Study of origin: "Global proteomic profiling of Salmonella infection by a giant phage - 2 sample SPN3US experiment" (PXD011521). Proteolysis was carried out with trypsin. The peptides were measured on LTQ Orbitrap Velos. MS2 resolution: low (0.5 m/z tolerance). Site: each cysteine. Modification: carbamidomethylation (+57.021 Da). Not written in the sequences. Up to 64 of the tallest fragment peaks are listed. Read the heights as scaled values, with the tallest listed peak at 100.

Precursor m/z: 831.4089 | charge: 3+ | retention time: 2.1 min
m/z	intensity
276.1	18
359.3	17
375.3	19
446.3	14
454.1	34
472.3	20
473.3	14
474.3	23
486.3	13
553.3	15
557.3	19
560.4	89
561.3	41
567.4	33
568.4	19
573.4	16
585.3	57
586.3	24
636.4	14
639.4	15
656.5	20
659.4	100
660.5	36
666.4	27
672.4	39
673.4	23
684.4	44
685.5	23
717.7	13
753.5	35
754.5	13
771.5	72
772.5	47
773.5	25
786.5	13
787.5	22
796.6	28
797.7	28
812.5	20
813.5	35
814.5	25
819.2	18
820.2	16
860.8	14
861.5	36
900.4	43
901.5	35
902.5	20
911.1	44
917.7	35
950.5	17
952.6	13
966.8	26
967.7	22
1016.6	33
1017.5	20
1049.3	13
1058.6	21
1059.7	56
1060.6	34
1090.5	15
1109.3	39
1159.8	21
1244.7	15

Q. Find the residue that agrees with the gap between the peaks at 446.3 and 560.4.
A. The two peaks differ by 114.1; this matches asparagine (N), residue mass 114.0.

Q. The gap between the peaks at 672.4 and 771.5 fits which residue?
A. The gap comes to 99.1. The residue that fits is valine (V), residue mass 99.1.

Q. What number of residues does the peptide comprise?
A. Residues: 24.

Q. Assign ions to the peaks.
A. 276.1 (y2); 375.3 (y3); 446.3 (y4); 560.4 (y5); 659.4 (y6); 772.5 (y7); 1016.6 (y9); 861.5 (y16(2+)); 911.1 (y17(2+)); 1090.5 (y21(2+)); 672.4 (b7); 771.5 (b8); 900.4 (b9); 1058.6 (b11); 1244.7 (b13); 796.6 (b16(2+)); 917.7 (b18(2+)); 1059.7 (b21(2+)); 1109.3 (b22(2+)); 1159.8 (b23(2+)); 787.5 (b16-H2O(2+)); 753.5 (y14(2+) or b8-H2O); 561.3 (y5+i); 660.5 (y6+i); 773.5 (y7+i); 1017.5 (y9+i)

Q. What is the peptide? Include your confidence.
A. VDVGSTLVESAGETMDEIVNAVTR
Estimated confidence: 0.98

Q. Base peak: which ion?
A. At m/z 659.4: y6, corresponding to the last 6 residues (VNAVTR), charge 1+.

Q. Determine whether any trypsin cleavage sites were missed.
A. No.